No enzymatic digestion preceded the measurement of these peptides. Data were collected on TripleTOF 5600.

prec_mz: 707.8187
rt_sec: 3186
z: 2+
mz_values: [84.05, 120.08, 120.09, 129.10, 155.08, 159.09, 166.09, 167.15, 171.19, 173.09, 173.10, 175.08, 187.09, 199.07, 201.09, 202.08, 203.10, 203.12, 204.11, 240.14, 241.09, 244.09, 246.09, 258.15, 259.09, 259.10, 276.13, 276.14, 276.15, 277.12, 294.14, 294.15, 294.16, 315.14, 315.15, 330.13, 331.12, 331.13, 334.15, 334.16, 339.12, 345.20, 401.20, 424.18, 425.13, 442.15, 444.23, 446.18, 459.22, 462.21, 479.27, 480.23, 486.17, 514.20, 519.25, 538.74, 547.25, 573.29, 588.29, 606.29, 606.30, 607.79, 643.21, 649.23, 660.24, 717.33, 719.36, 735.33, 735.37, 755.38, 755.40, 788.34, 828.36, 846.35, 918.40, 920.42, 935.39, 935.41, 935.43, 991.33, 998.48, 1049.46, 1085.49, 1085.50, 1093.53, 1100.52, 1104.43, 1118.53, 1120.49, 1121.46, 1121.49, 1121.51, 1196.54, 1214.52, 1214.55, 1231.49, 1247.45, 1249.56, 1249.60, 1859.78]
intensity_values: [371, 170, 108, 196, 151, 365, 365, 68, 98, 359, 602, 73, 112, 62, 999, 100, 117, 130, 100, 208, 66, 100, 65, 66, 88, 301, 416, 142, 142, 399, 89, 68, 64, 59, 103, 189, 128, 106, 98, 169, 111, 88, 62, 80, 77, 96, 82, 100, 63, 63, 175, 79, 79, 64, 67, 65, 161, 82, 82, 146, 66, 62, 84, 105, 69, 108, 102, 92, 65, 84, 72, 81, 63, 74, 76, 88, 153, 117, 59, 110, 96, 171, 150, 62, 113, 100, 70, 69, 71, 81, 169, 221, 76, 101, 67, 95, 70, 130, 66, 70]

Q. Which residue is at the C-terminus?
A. Phenylalanine, symbol F.

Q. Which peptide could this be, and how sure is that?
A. {"AEESNEKFWQF": "secure, 99%"}

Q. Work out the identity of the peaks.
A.
ion	m/z
y_1	166.09
y_2	294.14
y_3	480.23
y_5	755.38
y_7	998.48
y_8	1085.50
y_9	1214.55
y_9++	607.79
b_2	201.09
b_3	330.13
b_6	660.24
b_7	788.34
b_8	935.41
b_9	1121.49
b_10	1249.56
y_2-H2O	276.13
y_2-NH3	277.12
y_3-H2O	462.21
y_9-H2O	1196.54
b_6-NH3	643.21
b_8-NH3	918.40
a_2	173.09
int. ESN	331.12
int. SNEK	459.22
imm. F	120.08
imm. W	159.09

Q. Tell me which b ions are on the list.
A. b2, b3, b6, b7, b8, b9 and b10.